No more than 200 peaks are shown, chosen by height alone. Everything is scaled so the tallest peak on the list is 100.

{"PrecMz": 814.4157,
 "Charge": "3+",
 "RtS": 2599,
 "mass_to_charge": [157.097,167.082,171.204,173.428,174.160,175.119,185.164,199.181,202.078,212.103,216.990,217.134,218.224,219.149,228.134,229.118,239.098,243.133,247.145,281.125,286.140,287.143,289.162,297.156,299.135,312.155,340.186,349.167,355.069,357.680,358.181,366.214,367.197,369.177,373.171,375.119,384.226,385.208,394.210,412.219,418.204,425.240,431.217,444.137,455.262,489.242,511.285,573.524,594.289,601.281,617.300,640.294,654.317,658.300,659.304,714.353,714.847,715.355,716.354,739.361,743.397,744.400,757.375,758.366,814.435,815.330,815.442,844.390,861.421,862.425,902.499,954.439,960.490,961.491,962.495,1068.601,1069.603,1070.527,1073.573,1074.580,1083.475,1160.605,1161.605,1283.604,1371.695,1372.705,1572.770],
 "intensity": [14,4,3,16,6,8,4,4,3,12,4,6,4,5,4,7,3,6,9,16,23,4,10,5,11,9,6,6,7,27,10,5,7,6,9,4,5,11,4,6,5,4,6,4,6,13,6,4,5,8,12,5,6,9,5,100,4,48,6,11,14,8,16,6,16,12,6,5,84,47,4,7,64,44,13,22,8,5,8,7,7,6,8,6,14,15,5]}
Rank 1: GVEVTDGVIEAPNSIVFPQAENR, 0.99
Modifications: none
Chemical formula: C106H169N29O37
Error: +0.8 ppm
Matched intensity: 75%
Bond coverage: 17 of 22
Precursor neutral mass: 2440.225 Da
Order taken from the database: G1-V2, T5-D6, I9-A11, P12-N13
Labelled peaks: y1 at 175.12, y2 at 289.16, y3 at 418.20, y4 at 489.24, y5 at 617.30, y6 at 714.35, y6++ at 357.68, y7 at 861.42, y7++ at 431.22, y8 at 960.49, y9 at 1073.57, y10 at 1160.61, y12 at 1371.70, b2 at 157.10, b3 at 286.14, b4 at 385.21, b6 at 601.28, b7 at 658.30, b8 at 757.38, b11 at 1070.53, y6-NH3++ at 349.17, y7-NH3 at 844.39, b4-H2O at 367.20, b7-H2O at 640.29, b8-H2O at 739.36, internal-PN at 212.10, internal-VF-CO at 219.15, internal-VE at 229.12, internal-IE at 243.13, internal-VF at 247.15, internal-PNS-H2O at 281.13, internal-PQA at 297.16, internal-PNS at 299.14, internal-VTDG at 373.17, internal-PNSI at 412.22, internal-PNSIV at 511.29, b3 isotope at 287.14, y6++ isotope at 358.18, b7 isotope at 659.30, y6 isotope at 715.36, y6 2nd isotope at 716.35, y7 isotope at 862.43, y8 isotope at 961.49, y8 2nd isotope at 962.50, y9 isotope at 1074.58, y10 isotope at 1161.61, y12 isotope at 1372.71

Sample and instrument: Enzymatic digestion was performed using trypsin. Which instrument and fragmentation? Orbitrap Fusion and HCD.